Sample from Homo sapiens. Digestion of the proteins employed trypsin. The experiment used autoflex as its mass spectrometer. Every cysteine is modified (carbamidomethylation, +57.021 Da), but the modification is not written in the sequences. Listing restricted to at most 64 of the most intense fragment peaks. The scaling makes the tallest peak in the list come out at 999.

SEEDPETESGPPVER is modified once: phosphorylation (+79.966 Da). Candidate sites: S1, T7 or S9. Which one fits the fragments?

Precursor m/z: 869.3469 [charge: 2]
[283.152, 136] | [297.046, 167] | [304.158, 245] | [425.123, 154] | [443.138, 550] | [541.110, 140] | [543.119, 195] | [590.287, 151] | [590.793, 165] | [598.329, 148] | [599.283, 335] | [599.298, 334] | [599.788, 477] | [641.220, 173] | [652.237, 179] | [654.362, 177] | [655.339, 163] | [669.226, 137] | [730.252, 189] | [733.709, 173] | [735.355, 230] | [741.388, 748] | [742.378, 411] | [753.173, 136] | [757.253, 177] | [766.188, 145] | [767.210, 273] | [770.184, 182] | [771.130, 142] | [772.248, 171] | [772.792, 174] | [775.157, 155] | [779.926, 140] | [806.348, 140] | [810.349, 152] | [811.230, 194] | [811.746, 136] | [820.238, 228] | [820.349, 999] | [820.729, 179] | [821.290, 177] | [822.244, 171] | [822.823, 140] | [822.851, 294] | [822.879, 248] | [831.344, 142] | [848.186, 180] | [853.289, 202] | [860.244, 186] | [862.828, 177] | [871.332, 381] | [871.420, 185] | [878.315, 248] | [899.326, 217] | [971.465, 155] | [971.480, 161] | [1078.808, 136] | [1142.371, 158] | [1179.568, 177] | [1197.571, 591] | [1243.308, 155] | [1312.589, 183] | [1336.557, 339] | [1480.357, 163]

The peptide is S[Phospho]EEDPETESGPPVER; the site is S1. Judged by y(11)^2+ at 599.298, b(6) at 767.210 and y(11) at 1197.571, the fit is to S1 and not to T7. Take y(11)^2+ at 599.298, y(7) at 741.388 and y(11) at 1197.571: this evidence fits S1 and not S9.

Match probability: 99%
Identified fragments: b(2) (297.046), y(2) (304.158), b(4)-H3PO4 (443.138), b(4) (541.110), y(11)-H2O^2+ (590.287), y(11)-H2O^2+ M+1 (590.793), y(11)^2+ (599.298), y(6) (654.362), b(6)-H3PO4 (669.226), y(7) (741.388), b(6) (767.210), prec-H3PO4^2+ (820.349), b(8)-H3PO4 (899.326), y(9) (971.480), y(11)-H2O (1179.568), y(11) (1197.571), y(12) (1312.589), b(13)-H3PO4 (1336.557)